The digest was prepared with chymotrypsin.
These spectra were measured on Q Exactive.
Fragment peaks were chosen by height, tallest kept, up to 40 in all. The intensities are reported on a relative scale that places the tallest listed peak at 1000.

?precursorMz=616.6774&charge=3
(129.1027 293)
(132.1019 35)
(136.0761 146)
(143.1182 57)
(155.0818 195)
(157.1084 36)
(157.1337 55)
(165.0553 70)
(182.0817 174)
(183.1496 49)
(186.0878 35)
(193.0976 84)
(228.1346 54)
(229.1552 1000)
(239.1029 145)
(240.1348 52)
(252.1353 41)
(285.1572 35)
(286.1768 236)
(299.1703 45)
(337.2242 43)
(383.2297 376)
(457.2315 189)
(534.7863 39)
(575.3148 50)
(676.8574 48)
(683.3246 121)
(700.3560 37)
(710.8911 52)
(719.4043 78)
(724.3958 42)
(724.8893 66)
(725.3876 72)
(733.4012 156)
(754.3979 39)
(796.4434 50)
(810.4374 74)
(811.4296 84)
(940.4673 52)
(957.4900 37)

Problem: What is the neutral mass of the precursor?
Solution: That works out to 1847.010 Da: (m/z − 1.00728) × 3.

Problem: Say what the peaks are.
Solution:
y1	132.1019
y2	229.1552
y3	286.1768
y4	383.2297
b3	457.2315
b5	683.3246
b6	811.4296
b7	940.4673
b8^2	534.7863
b11^2	676.8574
b12^2	733.4012
b14^2	810.4374
b9-H2O^2	575.3148
b12-H2O^2	724.3958
b12-NH3^2	724.8893
internal PG	155.0818
internal QG	186.0878
internal VQ	228.1346
internal PGP	252.1353
internal VQG	285.1572
internal QGI	299.1703
b12-NH3^2 M+1	725.3876

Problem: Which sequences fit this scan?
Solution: RWNPEKEKVQGIPGPL, confident

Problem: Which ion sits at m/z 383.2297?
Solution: The ion at m/z 383.2297 is y4, corresponding to the last 4 residues (PGPL), charge 1+.

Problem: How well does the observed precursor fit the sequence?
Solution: Referenced to the computed m/z of 616.6757, the error is +2.7 ppm.

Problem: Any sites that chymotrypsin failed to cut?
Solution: 1, C-terminal to W2.